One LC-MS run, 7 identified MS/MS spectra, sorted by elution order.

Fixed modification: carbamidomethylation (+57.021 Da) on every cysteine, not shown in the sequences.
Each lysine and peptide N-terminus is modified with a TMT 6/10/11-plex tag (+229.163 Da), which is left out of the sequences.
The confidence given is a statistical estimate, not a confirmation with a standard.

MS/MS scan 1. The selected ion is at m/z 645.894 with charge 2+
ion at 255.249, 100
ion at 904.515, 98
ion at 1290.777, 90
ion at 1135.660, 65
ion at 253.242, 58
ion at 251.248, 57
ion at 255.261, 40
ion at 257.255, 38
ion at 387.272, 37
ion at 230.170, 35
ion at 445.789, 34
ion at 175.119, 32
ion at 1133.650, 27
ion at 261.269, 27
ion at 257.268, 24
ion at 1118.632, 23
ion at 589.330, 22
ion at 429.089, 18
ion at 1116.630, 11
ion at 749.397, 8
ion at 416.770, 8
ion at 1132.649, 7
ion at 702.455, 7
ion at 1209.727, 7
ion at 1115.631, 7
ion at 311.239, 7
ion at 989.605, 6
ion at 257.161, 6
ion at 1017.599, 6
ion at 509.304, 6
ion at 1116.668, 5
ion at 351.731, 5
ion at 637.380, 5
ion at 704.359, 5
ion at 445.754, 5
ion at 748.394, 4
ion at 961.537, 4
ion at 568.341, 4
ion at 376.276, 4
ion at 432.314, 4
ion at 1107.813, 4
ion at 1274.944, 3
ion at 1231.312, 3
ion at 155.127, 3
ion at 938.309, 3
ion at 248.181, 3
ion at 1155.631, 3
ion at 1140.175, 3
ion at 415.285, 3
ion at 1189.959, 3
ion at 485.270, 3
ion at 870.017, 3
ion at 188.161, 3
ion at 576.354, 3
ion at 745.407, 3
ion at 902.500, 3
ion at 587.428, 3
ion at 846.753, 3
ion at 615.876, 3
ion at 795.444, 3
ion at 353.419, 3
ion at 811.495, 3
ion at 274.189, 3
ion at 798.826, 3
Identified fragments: 175.119 = y1+ +R | 274.189 = y2+ +V | 387.272 = y3+ +I | 589.330 = y5+ +SD | 704.359 = y6+ +D | 587.428 = b1+ +K | 702.455 = b2+ +D | 904.515 = b4+ +SD | 1017.599 = b5+ +I | 509.304 = b5++ | 1116.668 = b6+ +V | 257.161 = y2-NH3+ | 485.270 = y4-NH3+ | 989.605 = a5+ | 637.380 = prec-NH3++ | 1290.777 = prec+ | 230.170 = tag ion
Sequence: KDSDIVR (high)
Formula: C50[13C]8H101N13[15N]2O17; Cleavages seen: 5 of 6; Residues the ladder does not order: S3-D4

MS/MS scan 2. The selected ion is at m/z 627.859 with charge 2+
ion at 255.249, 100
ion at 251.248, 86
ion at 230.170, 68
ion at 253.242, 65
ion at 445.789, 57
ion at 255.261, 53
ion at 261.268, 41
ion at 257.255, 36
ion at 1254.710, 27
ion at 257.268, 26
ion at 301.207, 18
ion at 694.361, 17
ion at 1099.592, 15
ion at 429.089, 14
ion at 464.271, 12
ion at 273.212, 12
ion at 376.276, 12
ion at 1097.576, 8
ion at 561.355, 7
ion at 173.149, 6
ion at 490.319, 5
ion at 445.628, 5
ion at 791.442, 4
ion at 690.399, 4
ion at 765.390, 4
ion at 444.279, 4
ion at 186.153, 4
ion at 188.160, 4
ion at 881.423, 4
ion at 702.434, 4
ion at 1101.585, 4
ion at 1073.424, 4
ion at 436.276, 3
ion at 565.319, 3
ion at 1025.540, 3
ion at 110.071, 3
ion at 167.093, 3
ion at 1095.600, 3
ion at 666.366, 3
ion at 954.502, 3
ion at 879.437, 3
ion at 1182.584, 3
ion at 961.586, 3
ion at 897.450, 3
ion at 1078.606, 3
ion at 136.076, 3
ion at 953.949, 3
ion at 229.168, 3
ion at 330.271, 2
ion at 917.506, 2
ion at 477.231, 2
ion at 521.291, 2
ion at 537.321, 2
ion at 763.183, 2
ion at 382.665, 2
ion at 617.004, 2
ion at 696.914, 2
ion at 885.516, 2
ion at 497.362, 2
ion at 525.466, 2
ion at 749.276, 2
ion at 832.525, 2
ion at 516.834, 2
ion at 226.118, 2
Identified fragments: 376.276 = y1+ +K | 490.319 = y2+ +N | 561.355 = y3+ +A | 690.399 = y4+ +E | 791.442 = y5+ +T | 954.502 = y6+ +Y | 301.207 = b1+ +A | 464.271 = b2+ +Y | 565.319 = b3+ +T | 694.361 = b4+ +E | 765.390 = b5+ +A | 879.437 = b6+ +N | 273.212 = a1+ | 436.276 = a2+ | 537.321 = a3+ | 666.366 = a4+ | 1254.710 = prec+ | 136.076 = immonium Y | 230.170 = tag ion
Sequence: AYTEANK (high)
Formula: C50[13C]8H93N11[15N]2O17; Cleavages seen: 6 of 6; Residues the ladder does not order: none

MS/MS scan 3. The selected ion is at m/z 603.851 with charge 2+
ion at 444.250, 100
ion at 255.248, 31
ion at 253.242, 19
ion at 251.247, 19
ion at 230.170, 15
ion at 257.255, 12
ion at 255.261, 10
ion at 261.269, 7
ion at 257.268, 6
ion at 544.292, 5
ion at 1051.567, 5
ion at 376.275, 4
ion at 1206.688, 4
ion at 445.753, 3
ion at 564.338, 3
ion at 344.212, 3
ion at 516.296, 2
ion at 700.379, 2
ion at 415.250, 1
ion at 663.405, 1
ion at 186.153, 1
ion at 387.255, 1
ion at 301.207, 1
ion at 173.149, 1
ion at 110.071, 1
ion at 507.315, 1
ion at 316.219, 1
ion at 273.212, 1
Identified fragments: 376.275 = y1+ +K | 507.315 = y2+ +M | 564.338 = y3+ +G | 663.405 = y4+ +V | 344.212 = b1+ +N | 415.250 = b2+ +A | 544.292 = b3+ +E | 700.379 = b5+ +VG | 316.219 = a1+ | 387.255 = a2+ | 516.296 = a3+ | 1206.688 = prec+ | 230.170 = tag ion
Sequence: NAEVGMK (high)
Formula: C46[13C]8H93N11[15N]2O15S; Cleavages seen: 6 of 6; From protein: Bifunctional glutamate/proline--tRNA ligase (A0A3Q2GC26); Residues the ladder does not order: none

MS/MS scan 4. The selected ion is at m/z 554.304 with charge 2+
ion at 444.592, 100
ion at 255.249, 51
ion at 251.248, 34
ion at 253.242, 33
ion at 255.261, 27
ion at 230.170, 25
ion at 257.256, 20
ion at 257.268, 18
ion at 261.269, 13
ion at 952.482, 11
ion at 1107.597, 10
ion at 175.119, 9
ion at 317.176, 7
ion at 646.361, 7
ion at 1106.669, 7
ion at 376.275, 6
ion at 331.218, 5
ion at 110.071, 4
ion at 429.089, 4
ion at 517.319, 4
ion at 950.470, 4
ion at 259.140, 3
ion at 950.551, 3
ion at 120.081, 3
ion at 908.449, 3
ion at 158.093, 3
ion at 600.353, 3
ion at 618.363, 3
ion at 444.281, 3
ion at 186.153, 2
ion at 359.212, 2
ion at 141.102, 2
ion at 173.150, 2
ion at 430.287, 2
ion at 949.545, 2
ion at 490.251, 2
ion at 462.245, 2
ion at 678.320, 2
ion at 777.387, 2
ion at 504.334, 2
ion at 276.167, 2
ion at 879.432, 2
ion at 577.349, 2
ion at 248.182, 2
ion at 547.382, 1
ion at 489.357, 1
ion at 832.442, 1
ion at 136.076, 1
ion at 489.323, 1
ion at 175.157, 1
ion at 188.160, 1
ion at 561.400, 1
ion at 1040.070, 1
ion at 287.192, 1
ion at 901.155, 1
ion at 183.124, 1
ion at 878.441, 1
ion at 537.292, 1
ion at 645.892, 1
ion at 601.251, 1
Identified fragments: 175.119 = y1+ +R | 276.167 = y2+ +T | 462.245 = y3+ +W | 678.320 = y5+ +SE | 777.387 = y6+ +V | 331.218 = b1+ +T | 430.287 = b2+ +V | 517.319 = b3+ +S | 646.361 = b4+ +E | 832.442 = b5+ +W | 158.093 = y1-NH3+ | 259.140 = y2-NH3+ | 489.323 = a3+ | 618.363 = a4+ | 1107.597 = prec+ | 230.170 = tag ion
Sequence: TVSEWTR (high)
Formula: C46[13C]4H79N12[15N]O15; Cleavages seen: 6 of 6; From protein: HECT, UBA and WWE domain containing E3 ubiquitin protein ligase 1 (A0A3Q2GRE3); Residues the ladder does not order: none

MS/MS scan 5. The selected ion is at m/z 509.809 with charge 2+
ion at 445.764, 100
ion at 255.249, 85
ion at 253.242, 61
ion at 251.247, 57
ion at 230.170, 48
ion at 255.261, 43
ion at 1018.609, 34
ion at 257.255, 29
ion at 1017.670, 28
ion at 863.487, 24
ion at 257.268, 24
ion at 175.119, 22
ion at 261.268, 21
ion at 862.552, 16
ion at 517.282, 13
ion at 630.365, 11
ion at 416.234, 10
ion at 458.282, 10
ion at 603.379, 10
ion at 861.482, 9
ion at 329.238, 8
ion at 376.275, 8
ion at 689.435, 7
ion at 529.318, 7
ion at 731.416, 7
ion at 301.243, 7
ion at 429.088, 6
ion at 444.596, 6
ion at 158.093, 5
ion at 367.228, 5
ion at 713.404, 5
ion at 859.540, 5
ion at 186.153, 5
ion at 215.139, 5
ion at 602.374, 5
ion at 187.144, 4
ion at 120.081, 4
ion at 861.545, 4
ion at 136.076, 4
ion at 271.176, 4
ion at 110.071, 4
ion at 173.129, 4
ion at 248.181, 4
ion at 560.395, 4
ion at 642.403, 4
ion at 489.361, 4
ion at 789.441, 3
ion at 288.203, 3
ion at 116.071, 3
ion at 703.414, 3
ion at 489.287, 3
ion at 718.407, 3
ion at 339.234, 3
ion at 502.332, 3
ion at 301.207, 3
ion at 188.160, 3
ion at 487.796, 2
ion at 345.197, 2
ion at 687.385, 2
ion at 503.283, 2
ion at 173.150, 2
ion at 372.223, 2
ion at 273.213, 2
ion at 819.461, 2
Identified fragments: 175.119 = y1+ +R | 288.203 = y2+ +L | 502.332 = y4+ +LT | 603.379 = y5+ +T | 718.407 = y6+ +D | 301.207 = b1+ +A | 416.234 = b2+ +D | 517.282 = b3+ +T | 630.365 = b4+ +L | 731.416 = b5+ +T | 158.093 = y1-NH3+ | 271.176 = y2-NH3+ | 372.223 = y3-NH3+ | 713.404 = b5-H2O+ | 273.213 = a1+ | 489.287 = a3+ | 602.374 = a4+ | 703.414 = a5+ | 1018.609 = prec+ | 230.170 = tag ion
Sequence: ADTLTLR (high)
Formula: C41[13C]4H80N11[15N]O14; Cleavages seen: 6 of 6; From protein: Septin 2 (A0A3Q2CMR7); Residues the ladder does not order: none

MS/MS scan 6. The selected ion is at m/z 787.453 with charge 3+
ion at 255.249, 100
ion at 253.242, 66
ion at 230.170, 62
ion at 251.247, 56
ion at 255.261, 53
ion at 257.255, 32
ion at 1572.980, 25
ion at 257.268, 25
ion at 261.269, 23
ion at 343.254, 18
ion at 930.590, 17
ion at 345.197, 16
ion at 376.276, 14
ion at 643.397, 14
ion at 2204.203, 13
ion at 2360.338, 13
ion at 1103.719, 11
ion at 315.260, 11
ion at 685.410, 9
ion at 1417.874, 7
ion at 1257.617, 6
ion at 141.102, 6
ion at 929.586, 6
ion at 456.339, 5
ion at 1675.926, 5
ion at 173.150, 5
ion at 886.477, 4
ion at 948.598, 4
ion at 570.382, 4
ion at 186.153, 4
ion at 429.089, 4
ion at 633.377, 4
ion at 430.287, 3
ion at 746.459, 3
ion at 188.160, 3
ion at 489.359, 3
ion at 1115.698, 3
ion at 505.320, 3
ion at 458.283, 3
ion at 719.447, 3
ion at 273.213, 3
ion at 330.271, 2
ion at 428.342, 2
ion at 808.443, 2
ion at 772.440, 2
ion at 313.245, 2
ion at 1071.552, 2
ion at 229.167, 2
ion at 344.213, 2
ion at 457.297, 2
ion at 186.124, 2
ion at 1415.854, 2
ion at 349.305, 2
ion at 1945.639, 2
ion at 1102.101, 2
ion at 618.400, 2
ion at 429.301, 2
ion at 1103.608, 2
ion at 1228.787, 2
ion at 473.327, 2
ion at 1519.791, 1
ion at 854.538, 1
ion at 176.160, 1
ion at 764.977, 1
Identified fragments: 376.276 = y1+ +K | 505.320 = y2+ +E | 633.377 = y3+ +Q | 746.459 = y4+ +I | 1103.719 = y5+ +K | 1675.926 = y11+ | 343.254 = b1+ +L | 456.339 = b2+ +I | 570.382 = b3+ +N | 685.410 = b4+ +D | 772.440 = b5+ +S | 886.477 = b6+ +N | 1071.552 = b8+ +AN | 1257.617 = b10+ +AD | 315.260 = a1+ | 428.342 = a2+ | 2360.338 = prec+ | 230.170 = tag ion
Sequence: LINDSNANADKIQEK (high)
Formula: C93[13C]12H177N24[15N]3O33; Cleavages seen: 12 of 14; From protein: Spectrin beta chain (A0A3Q2GIH4); Residues the ladder does not order: A7-N8, A9-D10

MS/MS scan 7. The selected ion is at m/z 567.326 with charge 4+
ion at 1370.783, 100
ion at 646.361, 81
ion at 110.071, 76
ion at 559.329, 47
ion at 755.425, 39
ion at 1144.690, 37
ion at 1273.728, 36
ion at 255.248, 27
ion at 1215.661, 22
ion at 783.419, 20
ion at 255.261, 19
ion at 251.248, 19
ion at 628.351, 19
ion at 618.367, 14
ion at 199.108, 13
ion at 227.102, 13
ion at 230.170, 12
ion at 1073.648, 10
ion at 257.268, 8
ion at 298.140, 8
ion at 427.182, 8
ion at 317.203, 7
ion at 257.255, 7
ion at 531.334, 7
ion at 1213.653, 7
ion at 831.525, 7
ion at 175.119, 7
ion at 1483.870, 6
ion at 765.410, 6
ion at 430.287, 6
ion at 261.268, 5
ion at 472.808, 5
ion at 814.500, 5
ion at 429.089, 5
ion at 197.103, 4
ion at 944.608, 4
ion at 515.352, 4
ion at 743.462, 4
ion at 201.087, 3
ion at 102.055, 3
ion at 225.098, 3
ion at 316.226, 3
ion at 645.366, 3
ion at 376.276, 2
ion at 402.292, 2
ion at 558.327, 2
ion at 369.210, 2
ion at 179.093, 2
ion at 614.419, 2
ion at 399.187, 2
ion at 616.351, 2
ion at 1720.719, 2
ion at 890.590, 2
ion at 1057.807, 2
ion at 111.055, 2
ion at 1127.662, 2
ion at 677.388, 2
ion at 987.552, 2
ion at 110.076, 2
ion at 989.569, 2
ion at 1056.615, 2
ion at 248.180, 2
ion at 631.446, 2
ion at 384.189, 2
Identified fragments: 175.119 = y1+ +R | 631.446 = y3+ +VK | 316.226 = y3++ | 831.525 = y5+ +AE | 944.608 = y6+ +L | 472.808 = y6++ | 1073.648 = y7+ +E | 1144.690 = y8+ +A | 1273.728 = y9+ +E | 1370.783 = y10+ +P | 1483.870 = y11+ +L | 317.203 = b1+ +S | 430.287 = b2+ +L | 559.329 = b3+ +E | 646.361 = b4+ +S | 783.419 = b5+ +H | 515.352 = y2-NH3+ | 614.419 = y3-NH3+ | 743.462 = y4-NH3+ | 814.500 = y5-NH3+ | 1127.662 = y8-NH3+ | 677.388 = y10-NH3++ | 628.351 = b4-H2O+ | 765.410 = b5-H2O+ | 402.292 = a2+ | 531.334 = a3+ | 618.367 = a4+ | 755.425 = a5+ | 197.103 = SH-CO internal | 199.108 = PE-CO internal | 201.087 = EA internal | 225.098 = SH internal | 227.102 = PE internal | 298.140 = PEA internal | 427.182 = PEAE internal | 102.055 = immonium E | 110.071 = immonium H | 230.170 = tag ion
Sequence: SLESHLPEAELAEVKR (very high)
Formula: C94[13C]8H170N24[15N]2O31; Cleavages seen: 13 of 15; From protein: Beta-ureidopropionase (A0A3Q2FY25); Residues the ladder does not order: A12-E13, V14-K15

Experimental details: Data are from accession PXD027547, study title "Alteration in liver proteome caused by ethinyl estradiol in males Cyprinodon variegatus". The sample was sourced from Cyprinodon variegatus. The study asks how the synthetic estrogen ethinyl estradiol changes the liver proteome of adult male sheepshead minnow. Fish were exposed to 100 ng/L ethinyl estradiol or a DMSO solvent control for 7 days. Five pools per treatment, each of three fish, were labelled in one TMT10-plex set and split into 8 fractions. Sample conditions: run type: fraction series; material: liver; sex: male; TMT mix: 5 ethinyl estradiol 100 ng/L pools and 5 solvent control (DMSO) pools; time: 7 days exposure. The protease here was trypsin. Data were collected on LTQ Orbitrap Elite.